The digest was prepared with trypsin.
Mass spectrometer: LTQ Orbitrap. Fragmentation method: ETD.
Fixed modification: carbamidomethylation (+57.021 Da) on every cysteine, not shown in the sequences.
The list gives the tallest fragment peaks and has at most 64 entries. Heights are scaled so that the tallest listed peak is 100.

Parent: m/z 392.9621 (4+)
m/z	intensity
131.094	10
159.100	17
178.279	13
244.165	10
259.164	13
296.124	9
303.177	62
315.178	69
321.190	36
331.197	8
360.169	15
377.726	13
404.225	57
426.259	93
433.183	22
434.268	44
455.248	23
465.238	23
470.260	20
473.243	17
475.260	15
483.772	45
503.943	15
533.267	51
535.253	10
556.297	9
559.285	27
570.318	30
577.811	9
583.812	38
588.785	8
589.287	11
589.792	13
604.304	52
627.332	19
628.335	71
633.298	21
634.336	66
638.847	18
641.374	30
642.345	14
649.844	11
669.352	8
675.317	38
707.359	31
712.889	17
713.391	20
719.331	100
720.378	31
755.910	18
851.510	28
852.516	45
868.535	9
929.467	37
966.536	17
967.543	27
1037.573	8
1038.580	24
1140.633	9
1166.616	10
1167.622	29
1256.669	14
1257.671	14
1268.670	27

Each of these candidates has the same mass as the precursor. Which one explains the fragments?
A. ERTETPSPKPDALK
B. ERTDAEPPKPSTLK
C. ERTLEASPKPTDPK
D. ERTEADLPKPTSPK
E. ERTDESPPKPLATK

Candidate D. The c and z ion matches total 10 for A, 13 for B, 8 for C, 24 for D and 8 for E.

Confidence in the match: 99%
Matched peaks: 244.17 (y2); 331.20 (y3); 131.09 (z1); 315.18 (z3); 641.37 (z6); 321.19 (z6²⁺); 851.51 (z8); 426.26 (z8²⁺); 966.54 (z9); 483.77 (z9²⁺); 1037.57 (z10); 1166.62 (z11); 583.81 (z11²⁺); 634.34 (z12²⁺); 475.26 (z13³⁺); 303.18 (c2); 404.23 (c3); 533.27 (c4); 604.30 (c5); 719.33 (c6); 360.17 (c6²⁺); 929.47 (c8); 465.24 (c8²⁺); 577.81 (c10²⁺); 628.34 (c11²⁺); 720.38 (c13²⁺); 852.52 (z8+H); 967.54 (z9+H); 1038.58 (z10+H); 1167.62 (z11+H); 1268.67 (z12+H)